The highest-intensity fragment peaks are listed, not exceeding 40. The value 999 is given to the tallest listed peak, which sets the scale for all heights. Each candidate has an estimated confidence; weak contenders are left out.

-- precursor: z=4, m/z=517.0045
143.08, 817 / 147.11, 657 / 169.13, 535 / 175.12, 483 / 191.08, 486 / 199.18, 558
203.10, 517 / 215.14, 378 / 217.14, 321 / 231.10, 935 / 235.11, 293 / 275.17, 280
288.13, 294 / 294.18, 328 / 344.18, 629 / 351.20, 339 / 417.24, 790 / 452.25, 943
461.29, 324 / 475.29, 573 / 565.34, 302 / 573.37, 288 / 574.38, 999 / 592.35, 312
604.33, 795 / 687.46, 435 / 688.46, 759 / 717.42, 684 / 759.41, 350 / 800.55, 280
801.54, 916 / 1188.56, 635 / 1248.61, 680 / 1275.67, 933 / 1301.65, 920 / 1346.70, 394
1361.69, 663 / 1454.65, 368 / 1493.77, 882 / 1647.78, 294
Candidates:
1) SMAKEEGFKFDETLTGFK | probable, 90%
Chemical formula: C93H141N21O30S; Calculated mass: 2063.9874 Da; Precursor mass error: +0.7 ppm; Explained intensity: 15%; Bond coverage: 6 of 17; Observed mass: 2063.989 Da; Order not fixed by the main ion series: S1-K4, E5-T13
Interpreted peaks: 147.11 -> y1, 294.18 -> y2, 351.20 -> y3, 452.25 -> y4, 565.34 -> y5, 1647.78 -> y14, 191.08 -> a2

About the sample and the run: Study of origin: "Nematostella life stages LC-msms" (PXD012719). Species sampled: Nematostella vectensis. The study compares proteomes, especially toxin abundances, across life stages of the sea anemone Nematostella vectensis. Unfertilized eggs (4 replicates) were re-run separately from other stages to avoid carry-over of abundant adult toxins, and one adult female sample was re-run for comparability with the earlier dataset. Digest: trypsin. These spectra were measured on Q Exactive. Multiply charged fragments may be listed at their singly charged m/z, since the data were charge-deconvoluted.